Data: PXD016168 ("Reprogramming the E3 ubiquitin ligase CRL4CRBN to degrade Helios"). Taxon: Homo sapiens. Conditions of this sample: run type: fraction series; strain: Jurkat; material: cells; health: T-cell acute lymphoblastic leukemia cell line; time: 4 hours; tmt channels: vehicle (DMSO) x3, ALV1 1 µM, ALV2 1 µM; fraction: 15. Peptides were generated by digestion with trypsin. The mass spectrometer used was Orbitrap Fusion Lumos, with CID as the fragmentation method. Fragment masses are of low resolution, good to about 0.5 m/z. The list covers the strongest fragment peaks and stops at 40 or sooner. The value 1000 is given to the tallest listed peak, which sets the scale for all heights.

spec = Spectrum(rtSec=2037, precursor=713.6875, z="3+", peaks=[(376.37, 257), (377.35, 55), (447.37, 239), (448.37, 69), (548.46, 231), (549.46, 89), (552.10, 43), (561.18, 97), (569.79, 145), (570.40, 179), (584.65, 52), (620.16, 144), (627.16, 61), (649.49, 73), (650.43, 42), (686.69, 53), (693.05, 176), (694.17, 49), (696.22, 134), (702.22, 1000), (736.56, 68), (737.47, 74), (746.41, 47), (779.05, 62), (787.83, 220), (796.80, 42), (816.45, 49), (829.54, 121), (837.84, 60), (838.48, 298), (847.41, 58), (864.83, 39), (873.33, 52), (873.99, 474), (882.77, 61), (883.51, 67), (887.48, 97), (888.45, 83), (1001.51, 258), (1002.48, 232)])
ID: [TMT6plex]-ENPDMANPSAM[Oxidation]STTAK[TMT6plex]
Posterior probability: 99%
Modifications: a TMT 6/10/11-plex tag on the N-terminus, oxidation on M11 and a TMT 6/10/11-plex tag on K16; Molecular formula: C82[13C]8H149N21[15N]2O32S2; Monoisotopic mass: 2138.0390 Da; Mass error: +0.8 ppm; Protein match: Sterile alpha motif domain-containing protein 9 (SAMD9, Q5K651); Protein positions: 118-133; Neutral mass: 2138.041 Da; Order not shown by the fragments: E1-P3, D4-M5, P8-A10
Peak labels: y1 = 376.37 | y1 M+1 = 377.35 | y2 = 447.37 | y2 M+1 = 448.37 | y3 = 548.46 | y3 M+1 = 549.46 | y9²⁺ = 569.79 | b3 = 570.40 | b10-H2O²⁺ = 620.16 | y10²⁺ = 627.16 | y4 = 649.49 | b11²⁺ = 702.22 | y5 = 736.56 | b5 = 816.45 | y6 = 883.51 | b6 = 887.48 | b7 = 1001.51